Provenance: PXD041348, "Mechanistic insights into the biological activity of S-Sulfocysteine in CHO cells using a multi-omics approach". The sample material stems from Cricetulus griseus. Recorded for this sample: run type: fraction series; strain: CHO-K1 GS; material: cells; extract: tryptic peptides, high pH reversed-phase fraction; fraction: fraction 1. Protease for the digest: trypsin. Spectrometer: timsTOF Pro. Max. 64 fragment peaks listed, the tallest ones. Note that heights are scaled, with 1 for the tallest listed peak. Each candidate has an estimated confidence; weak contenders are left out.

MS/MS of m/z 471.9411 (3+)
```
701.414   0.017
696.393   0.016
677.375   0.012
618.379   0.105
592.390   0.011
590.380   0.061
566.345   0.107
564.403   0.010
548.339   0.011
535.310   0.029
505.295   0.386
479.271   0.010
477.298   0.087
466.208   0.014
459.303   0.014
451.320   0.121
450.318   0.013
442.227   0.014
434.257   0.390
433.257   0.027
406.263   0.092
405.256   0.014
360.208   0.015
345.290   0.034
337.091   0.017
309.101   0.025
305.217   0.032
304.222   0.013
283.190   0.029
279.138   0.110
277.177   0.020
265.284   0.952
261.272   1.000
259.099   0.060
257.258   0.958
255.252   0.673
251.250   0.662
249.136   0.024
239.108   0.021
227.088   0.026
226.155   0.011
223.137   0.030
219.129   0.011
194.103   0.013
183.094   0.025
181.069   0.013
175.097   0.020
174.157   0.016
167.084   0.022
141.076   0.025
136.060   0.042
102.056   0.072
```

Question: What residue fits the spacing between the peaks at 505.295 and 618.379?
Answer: Difference 113.084, in line with leucine or isoleucine (L/I) (residue mass 113.084).

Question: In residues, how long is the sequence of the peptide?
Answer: The peptide has 7 residues.

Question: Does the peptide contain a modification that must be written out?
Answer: Yes, this peptide carries a TMTpro tag on the N-terminus and a TMTpro tag on K7.

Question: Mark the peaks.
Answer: y1+ +K(tmtpro) (451.320), y2+ +D (566.345), b1+ +(tmtpro)-E (434.257), b2+ +A (505.295), b3+ +L (618.379), y2-H2O+ (548.339), y3-H2O+ (677.375), b4-H2O+ (701.414), a1+ (406.263), a2+ (477.298), a3+ (590.380), immonium E (102.056), tag ion (305.217)

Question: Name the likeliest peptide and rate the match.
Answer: (tmtpro)-EALTEDK(tmtpro)
Match probability: 0.98

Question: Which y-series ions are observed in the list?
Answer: y1 and y2.